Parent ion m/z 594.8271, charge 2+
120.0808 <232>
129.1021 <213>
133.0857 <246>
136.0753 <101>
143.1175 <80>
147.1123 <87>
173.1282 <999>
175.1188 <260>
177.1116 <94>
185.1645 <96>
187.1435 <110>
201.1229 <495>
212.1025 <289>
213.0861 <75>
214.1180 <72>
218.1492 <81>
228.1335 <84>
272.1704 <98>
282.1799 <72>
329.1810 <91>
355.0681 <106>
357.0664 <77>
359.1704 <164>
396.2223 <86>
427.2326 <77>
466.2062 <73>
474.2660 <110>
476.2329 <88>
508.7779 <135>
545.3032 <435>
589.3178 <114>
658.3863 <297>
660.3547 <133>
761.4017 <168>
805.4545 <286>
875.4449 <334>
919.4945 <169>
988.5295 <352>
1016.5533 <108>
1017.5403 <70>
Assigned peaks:
- 147.1123: y1+
- 218.1492: y2+
- 476.2329: y4+
- 589.3178: y5+
- 660.3547: y6+
- 761.4017: y7+
- 875.4449: y8+
- 988.5295: y9+
- 201.1229: b2+
- 129.1021: y1-H2O+
- 329.1810: y3-H2O+
- 173.1282: a2+
- 228.1335: internal IN
Possible peptides:
1. TVINTAIEEAK | 0.99
PTMs: none; Molecular formula: C51H89N13O19; Error: -0.1 ppm; Protein match: Matrilin-3 (MATN3, A0A2B4SV97); Neutral mass: 1187.640 Da; Termini: one end was not made by the enzyme; Order not fixed by the main ion series: T1-V2

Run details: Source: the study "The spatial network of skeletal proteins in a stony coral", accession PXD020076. Sample organism: Stylophora pistillata. Recorded for this sample: material: skeleton (cleaned skeletal powder); treatment: BS3 cross-linking; extract: EDTA-insoluble skeletal organic matrix. The sample was digested using trypsin. The instrument was Q Exactive HF.